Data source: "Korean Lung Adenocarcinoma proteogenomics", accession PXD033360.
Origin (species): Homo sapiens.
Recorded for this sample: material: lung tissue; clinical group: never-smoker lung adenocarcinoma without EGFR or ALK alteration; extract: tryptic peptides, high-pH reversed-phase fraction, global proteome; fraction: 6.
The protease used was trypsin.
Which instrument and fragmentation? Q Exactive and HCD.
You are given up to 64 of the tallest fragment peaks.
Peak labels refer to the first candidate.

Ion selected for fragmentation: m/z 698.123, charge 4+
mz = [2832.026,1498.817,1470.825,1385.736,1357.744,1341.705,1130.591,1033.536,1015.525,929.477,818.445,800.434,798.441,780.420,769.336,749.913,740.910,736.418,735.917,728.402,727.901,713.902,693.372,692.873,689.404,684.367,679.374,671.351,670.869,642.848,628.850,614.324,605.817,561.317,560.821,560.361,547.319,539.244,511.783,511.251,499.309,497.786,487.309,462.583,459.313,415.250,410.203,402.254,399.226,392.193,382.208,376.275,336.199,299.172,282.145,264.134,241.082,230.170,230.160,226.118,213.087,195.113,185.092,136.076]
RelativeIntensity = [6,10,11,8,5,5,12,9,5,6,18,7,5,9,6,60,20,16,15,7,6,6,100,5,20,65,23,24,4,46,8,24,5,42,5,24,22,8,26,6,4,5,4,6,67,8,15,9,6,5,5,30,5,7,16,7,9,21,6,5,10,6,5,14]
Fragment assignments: imm. Y = 136.076 | internal-PS = 185.092 | internal-PP = 195.113 | internal-QP = 226.118 | y2-H2O^2 = 230.160 | whole tag = 230.170 | internal-PPS-H2O = 264.134 | internal-PPS = 282.145 | y1 = 376.275 | b5^2 = 399.226 | internal-PPSQ = 410.203 | b2 = 415.250 | y2-H2O = 459.313 | b7^2 = 511.783 | internal-PPSQE = 539.244 | y3-CH4SO = 560.361 | b8^2 = 561.317 | b9^2 = 642.848 | b10-H2O^2 = 684.367 | y4-CH4SO = 689.404 | b10^2 = 693.372 | b11-H2O^2 = 740.910 | b11^2 = 749.913 | b5-NH3 = 780.420 | b12^2 = 798.441 | y5-CH4SO = 818.445 | y7-CH4SO = 1033.536 | y8-CH4SO = 1130.591 | a10 = 1357.744 | b10 = 1385.736 | a11 = 1470.825 | b11 = 1498.817
Ranking:
#1 [+229.1629]-GQPREPQVYTLPPSQEEM[+15.9949]TK[+229.1629] (fairly high, 90%)
Modified residues: a TMT 6/10/11-plex tag on the N-terminus, oxidation on M18 and a TMT 6/10/11-plex tag on K20 | Molecular formula: C116[13C]8H199N29[15N]2O39S | Share of listed intensity explained: 72% | Bonds covered: 9 of 19 | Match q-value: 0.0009 | Protein: Immunoglobulin heavy constant gamma 4 (IGHG4, P01861) | Neutral mass: 2788.463 Da | Order not fixed by the main ion series: G1-Q2, P3-E5, P6-Q7, P13-T19